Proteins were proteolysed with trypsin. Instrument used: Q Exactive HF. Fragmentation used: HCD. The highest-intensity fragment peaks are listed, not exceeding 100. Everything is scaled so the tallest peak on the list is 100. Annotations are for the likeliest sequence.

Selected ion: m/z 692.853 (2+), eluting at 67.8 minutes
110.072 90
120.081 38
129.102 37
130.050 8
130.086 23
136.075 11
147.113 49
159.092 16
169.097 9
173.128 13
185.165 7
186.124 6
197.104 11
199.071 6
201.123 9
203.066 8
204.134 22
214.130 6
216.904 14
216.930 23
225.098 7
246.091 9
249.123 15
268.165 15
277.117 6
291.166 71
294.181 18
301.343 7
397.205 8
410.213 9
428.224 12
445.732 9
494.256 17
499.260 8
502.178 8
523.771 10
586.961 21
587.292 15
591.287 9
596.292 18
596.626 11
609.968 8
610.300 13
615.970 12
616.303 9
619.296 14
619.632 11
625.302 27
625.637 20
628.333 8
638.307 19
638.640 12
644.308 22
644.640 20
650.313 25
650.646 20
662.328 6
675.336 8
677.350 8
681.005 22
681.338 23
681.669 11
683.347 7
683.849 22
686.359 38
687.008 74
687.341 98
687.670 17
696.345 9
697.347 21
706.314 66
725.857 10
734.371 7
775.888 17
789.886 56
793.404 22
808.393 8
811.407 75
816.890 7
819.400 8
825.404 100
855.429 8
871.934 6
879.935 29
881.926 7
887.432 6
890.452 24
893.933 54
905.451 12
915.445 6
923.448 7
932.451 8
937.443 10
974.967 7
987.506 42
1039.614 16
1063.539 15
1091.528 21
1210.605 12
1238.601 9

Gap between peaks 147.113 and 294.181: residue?
Taking the difference yields 147.068, in agreement with phenylalanine (F), residue mass 147.068.

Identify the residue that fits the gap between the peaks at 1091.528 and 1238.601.
It works out to 147.073, which fits phenylalanine (F) (residue mass 147.068).

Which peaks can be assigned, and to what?
mz,ion
687.34,b6-NH3+
147.11,y1+
686.36,b6-H2O+
120.08,Imm-F
129.10,y1-H2O+
130.09,y1-NH3+
681.34,y6+
683.85,prec-H2O++
1091.53,b10+
294.18,y2+
159.09,Imm-W
1063.54,a10+
249.12,a2+
905.45,b9+
1210.61,a11+
1238.60,b11+
628.33,y11++
887.43,b9-H2O+
277.12,b2+

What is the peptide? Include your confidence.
{"EFLGRTGGSWFK": 0.98}
Looks chimeric with: GRTFEDIARAFEGQAHSGK, 3+, precursor 693.01. Ions: y2+ 204.13, b2+ 214.13, y3+ 291.17, y4+ 428.22, y5+ 499.26, b5+ 591.29, b6+ 706.31, b7+ 819.40